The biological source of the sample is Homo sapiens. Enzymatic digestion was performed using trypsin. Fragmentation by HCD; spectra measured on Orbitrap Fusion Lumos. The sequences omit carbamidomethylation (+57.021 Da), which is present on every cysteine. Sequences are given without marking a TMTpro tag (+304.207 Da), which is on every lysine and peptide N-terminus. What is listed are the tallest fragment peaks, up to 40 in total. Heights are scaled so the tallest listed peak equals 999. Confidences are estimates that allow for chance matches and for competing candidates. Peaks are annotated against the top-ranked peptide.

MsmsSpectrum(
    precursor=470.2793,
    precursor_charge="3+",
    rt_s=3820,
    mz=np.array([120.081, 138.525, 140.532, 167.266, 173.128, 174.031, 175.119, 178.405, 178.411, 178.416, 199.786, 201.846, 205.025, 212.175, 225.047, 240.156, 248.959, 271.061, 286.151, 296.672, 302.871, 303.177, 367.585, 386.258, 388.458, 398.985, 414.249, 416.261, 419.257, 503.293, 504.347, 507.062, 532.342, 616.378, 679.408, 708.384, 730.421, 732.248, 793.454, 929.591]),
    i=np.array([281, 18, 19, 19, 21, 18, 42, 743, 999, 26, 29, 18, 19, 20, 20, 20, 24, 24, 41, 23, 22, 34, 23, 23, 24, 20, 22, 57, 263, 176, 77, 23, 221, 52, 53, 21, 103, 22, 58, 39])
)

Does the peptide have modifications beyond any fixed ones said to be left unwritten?
No, nothing to report.

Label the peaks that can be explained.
{"175.12": "y1 +R", "303.18": "y2 +Q", "416.26": "y3 +L", "503.29": "y4 +S", "616.38": "y5 +I", "730.42": "y6 +N", "419.26": "b1 +N", "532.34": "b2 +I", "679.41": "b3 +F", "793.45": "b4 +N", "286.15": "y2-NH3", "504.35": "a2", "120.08": "immonium F"}

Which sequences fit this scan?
{"NIFNISLQR": "99%"}

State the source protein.
Arylamine N-acetyltransferase 1 (NAT1, P18440), residues 269 to 277.